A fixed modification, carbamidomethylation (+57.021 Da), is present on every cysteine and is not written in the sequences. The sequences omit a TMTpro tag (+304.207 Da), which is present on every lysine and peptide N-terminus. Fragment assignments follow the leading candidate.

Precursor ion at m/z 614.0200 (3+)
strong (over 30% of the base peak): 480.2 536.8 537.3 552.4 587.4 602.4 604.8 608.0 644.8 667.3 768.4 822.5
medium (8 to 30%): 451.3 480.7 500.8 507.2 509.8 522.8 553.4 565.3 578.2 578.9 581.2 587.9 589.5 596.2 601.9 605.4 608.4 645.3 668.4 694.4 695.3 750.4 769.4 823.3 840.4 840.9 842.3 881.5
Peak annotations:
| m/z | ion |
|---|---|
| 451.3 | y1 |
| 552.4 | y2 |
| 667.3 | y3 |
| 768.4 | y4 |
| 881.5 | y5 |
| 509.8 | y6^2 |
| 694.4 | b3 |
| 822.5 | b4 |
| 480.2 | b5^2 |
| 536.8 | b6^2 |
| 587.4 | b7^2 |
| 644.8 | b8^2 |
| 608.0 | parent-H2O^3 |
| 553.4 | y2 13C |
| 668.4 | y3 13C |
| 769.4 | y4 13C |
| 823.3 | b4 13C |
Putative peptide: EFIQHLTDTK - secure
Modified residues: only the fixed ones
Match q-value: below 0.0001
Species: Streptomyces formicae
Measured neutral mass: 1839.038 Da
Residues whose order the peaks leave open: E1-I3

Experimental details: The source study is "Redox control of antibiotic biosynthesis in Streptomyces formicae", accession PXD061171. Biological source: Streptomyces formicae. Conditions of this sample: material: whole-cell biomass; medium: SFM agar; time: 5 days growth. For digestion, trypsin was used. The instrument was Orbitrap Eclipse, and the fragmentation method was CID. Fragment masses are of low resolution, good to about 0.5 m/z.